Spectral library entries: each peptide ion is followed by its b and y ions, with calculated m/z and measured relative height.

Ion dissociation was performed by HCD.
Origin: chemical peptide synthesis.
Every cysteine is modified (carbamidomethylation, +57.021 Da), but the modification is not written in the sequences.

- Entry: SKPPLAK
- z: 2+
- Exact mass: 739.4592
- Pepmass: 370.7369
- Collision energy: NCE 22
147.113	2% "y1"
216.134	22% "b2"
218.150	1% "y2"
263.173	6% "y5^2"
313.187	1% "b3"
327.221	1% "y6^2"
331.234	1% "y3"
428.287	3% "y4"
523.324	1% "b5"
525.340	100% "y5"
594.361	1% "b6"

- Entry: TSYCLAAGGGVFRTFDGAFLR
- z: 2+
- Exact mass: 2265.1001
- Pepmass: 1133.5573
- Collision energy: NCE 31
175.119	22% "y1"
189.087	1% "b2"
288.203	2% "y2"
352.150	2% "b3"
435.271	1% "y3"
512.181	5% "b4"
563.330	100% "y5"
625.265	1% "b5"
696.302	2% "b6"
721.348	1% "b14^2"
750.391	1% "y14^2"
785.910	1% "y15^2"
825.425	2% "y7"
926.473	2% "y8"
1340.642	2% "b13"
1703.785	15% "b16"

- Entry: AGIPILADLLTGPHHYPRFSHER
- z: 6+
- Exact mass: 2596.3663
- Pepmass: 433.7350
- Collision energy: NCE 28
175.119	6% "y1"
242.150	16% "b3"
339.203	15% "b4"
410.204	7% "y9^3"
452.287	30% "b5"
455.890	6% "y10^3"
464.741	7% "y7^2"
488.241	15% "y11^3"
507.248	35% "y12^3"
540.931	100% "y13^3"
546.273	11% "y8^2"
565.371	9% "b6"
578.625	60% "y14^3"
614.802	15% "y9^2"
616.320	16% "y15^3"
654.662	13% "y16^3"
678.342	8% "y17^3"
683.332	9% "y10^2"
731.858	9% "y11^2"
760.369	19% "y12^2"
810.893	28% "y13^2"
867.435	6% "y14^2"

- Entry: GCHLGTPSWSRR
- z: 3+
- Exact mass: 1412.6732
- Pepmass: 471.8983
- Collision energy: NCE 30
175.119	19% "y1"
218.059	7% "b2"
302.669	1% "y4^2"
355.118	25% "b3"
362.166	1% "b7^2"
394.712	17% "y6^2"
418.252	2% "y3"
445.236	5% "y7^2"
468.202	6% "b4"
473.746	100% "y8^2"
525.224	1% "b5"
530.288	100% "y9^2"
598.818	55% "y10^2"
604.331	3% "y4"
691.363	1% "y5"
788.416	5% "y6"

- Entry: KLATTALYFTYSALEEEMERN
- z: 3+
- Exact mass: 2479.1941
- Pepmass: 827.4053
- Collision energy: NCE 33
133.061	51% "y1"
242.186	12% "b2"
289.162	39% "y2"
313.223	7% "b3"
414.271	9% "b4"
418.204	33% "y3"
515.319	8% "b5"
549.245	47% "y4"
555.813	19% "b10^2"
586.356	17% "b6"
678.288	44% "y5"
699.440	58% "b7"
807.330	86% "y6"
862.503	67% "b8"
936.373	100% "y7"
1009.572	47% "b9"
1049.457	62% "y8"
1110.619	34% "b10"
1120.494	32% "y9"
1207.526	35% "y10"

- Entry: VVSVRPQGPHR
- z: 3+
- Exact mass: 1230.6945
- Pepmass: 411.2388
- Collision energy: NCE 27
175.119	6% "y1"
199.144	5% "b2"
205.119	1% "y3^2"
286.176	1% "b3"
312.178	1% "y2"
346.185	1% "y6^2"
424.236	1% "y7^2"
466.252	1% "y4"
473.770	3% "y8^2"
517.286	100% "y9^2"
566.820	25% "y10^2"
594.311	1% "y5"
691.363	2% "y6"